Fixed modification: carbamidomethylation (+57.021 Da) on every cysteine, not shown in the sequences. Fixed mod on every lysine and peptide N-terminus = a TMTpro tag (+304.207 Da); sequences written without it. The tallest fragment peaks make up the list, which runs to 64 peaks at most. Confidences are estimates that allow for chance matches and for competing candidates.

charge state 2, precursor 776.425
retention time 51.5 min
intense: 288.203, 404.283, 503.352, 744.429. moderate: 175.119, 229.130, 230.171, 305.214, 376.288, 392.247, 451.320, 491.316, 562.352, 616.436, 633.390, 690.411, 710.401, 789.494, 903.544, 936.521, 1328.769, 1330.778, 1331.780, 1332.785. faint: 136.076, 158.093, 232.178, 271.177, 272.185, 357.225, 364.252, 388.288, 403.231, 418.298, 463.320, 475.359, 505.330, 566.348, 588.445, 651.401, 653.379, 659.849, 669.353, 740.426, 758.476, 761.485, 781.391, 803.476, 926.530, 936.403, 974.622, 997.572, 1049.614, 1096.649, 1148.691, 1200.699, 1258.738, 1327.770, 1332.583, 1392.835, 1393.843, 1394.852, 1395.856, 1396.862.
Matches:
1) SVAAGVNVM(+15.99)DLR [0.99]
Formula: C59[13C]7H115N17[15N]2O21S | Calculated mass: 1550.8411 Da | Share of listed intensity explained: 34% | Bonds covered: 8 of 11 | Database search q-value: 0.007 | Measured neutral mass: 1550.835 Da | Order not shown by the fragments: V6-M9
Matched peaks:
175.119 y1
288.203 y2
403.231 y3
392.247 b1
491.316 b2
562.352 b3
633.390 b4
690.411 b5
158.093 y1-17
271.177 y2-17
364.252 a1
463.320 a2
744.429 precursor-64^2
305.214 whole tag

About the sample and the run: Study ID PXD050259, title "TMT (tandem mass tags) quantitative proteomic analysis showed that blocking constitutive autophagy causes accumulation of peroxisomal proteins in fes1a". The sample analysed here came from Arabidopsis thaliana. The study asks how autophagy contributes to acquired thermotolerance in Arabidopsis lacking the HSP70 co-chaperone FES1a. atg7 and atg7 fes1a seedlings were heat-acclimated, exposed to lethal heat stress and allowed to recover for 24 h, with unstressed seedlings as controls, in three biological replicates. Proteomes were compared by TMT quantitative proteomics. Digest: trypsin. Fragment spectra were generated by HCD and measured on Q Exactive HF.